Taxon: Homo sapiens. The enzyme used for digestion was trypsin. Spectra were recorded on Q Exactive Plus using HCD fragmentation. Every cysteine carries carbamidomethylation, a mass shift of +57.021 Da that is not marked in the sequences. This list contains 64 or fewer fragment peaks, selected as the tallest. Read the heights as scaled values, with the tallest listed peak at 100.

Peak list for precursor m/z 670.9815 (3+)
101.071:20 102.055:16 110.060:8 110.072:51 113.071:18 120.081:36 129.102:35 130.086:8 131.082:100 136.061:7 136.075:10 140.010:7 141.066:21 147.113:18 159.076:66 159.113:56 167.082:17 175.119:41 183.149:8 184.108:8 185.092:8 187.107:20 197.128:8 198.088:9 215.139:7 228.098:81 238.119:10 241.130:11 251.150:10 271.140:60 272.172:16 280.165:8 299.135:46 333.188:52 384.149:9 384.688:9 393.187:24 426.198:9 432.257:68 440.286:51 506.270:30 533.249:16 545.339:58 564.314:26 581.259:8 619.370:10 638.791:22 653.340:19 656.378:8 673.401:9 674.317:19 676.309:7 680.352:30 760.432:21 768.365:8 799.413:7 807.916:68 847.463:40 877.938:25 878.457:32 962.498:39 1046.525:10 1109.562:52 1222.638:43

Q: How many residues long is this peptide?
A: Number of residues: 19.

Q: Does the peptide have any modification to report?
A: The answer is yes: phosphorylation on S3.

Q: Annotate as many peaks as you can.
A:
175.119: y1
333.188: y3
432.257: y4
545.339: y5
673.401: y6
760.432: y7
847.463: y8
962.498: y9
1109.562: y10
1222.638: y11
680.352: y12(2+)
807.916: y15(2+)
159.076: b2
656.378: y6-17
877.938: y17-98(2+)
141.066: b2-18
228.098: b3-98
299.135: b4-98
131.082: a2
159.113: int. VS-28
167.082: int. PS-18
185.092: int. PS
187.107: int. VS
251.150: int. HL
393.187: int. PSAH
506.270: int. PSAHL
653.340: int. PSAHLF
101.071: Q immonium
110.072: H immonium
120.081: F immonium

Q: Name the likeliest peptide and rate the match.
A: SAS[+79.9663]APSAHLFDSSQLVSAR
Reliability: strong, 95%
Close rivals: nothing close